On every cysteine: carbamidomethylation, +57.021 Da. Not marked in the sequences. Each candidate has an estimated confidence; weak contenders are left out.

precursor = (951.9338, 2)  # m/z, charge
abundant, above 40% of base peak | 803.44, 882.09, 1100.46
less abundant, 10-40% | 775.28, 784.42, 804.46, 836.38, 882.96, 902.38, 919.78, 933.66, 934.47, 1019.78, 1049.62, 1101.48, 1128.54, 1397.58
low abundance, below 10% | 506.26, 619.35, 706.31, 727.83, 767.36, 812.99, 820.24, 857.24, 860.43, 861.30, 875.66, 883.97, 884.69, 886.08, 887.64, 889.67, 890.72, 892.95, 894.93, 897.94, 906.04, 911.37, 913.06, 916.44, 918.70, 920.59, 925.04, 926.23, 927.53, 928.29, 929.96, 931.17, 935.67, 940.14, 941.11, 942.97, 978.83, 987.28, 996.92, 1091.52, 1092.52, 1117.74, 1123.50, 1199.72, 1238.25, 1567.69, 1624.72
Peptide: M(ox)CHIGCPDIPSLGLGPY (99%)
Modifications: oxidation on M1
Chemical formula: C82H127N21O25S3
Mass error: +3.0 ppm
Backbone bonds with an ion: 9 of 16
Observed mass: 1901.853 Da
Termini: one end was not made by the enzyme
Peaks accounted for: 803.44 [y8], 1100.46 [b9], 1101.48 [b9+i], 1397.58 [b12], 804.46 [y8+i], 1128.54 [y11], 784.42 [b14(2+)], 775.28 [b6], 1567.69 [b14], 861.30 [b16(2+)], 812.99 [b15(2+)], 916.44 [y9], 942.97 [precursor-H2O(2+)], 1624.72 [b15], 619.35 [y6], 987.28 [b8], 706.31 [y7], 506.26 [y5]

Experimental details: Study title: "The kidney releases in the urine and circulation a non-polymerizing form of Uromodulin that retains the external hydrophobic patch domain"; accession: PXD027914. Species of origin: Homo sapiens. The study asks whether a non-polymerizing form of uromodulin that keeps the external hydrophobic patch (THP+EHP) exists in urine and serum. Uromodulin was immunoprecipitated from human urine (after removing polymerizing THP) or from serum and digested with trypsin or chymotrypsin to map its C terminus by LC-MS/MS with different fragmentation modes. Conditions of this sample: method: Orbitrap Fusion Lumos, chymotrypsin digest, CID. Proteins were cut into peptides with chymotrypsin. Fragmentation = CID. Fragments were measured at unit resolution, so match them within 0.5 m/z.